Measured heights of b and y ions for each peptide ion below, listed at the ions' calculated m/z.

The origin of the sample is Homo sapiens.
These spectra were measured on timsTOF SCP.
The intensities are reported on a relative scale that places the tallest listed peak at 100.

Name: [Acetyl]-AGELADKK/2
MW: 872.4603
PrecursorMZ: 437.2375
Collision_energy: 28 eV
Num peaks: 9
275.208 32 y2
300.119 100 b3
390.235 23 y3
413.203 43 b4
461.272 80 y4
484.240 28 b5
574.356 25 y5
703.398 21 y6
760.420 59 y7

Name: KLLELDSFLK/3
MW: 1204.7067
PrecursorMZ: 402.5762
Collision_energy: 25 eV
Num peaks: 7
260.197 70 y2
355.270 73 b3
407.265 74 y3
484.313 81 b4
494.297 57 y4
597.397 65 b5
609.324 100 y5

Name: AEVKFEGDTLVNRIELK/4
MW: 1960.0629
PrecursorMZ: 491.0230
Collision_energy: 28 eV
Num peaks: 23
260.197 100 y2
300.155 64 b3
329.716 48 y5²⁺
386.737 64 y6²⁺
389.239 43 y3
428.250 31 b4
436.272 48 y7²⁺
492.814 62 y8²⁺
502.324 39 y4
543.338 94 y9²⁺
575.319 54 b5
595.309 36 b11²⁺
600.851 74 y10²⁺
629.362 39 y11²⁺
693.883 80 y12²⁺
761.383 34 b7
767.417 70 y13²⁺
772.468 16 y6
831.465 61 y14²⁺
871.536 40 y7
984.620 30 y8
1085.668 34 y9
1257.716 12 y11

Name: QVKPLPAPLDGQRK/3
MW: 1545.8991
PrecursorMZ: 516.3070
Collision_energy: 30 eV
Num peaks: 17
367.732 53 b7²⁺
407.233 40 y7²⁺
431.272 18 y3
442.751 28 y8²⁺
453.282 29 b4
488.294 100 y4
491.277 63 y9²⁺
547.819 55 y10²⁺
566.366 31 b5
596.346 31 y11²⁺
603.321 29 y5
716.405 37 y6
734.456 24 b7
813.458 28 y7
884.495 15 y8
981.548 26 y9
1094.632 14 y10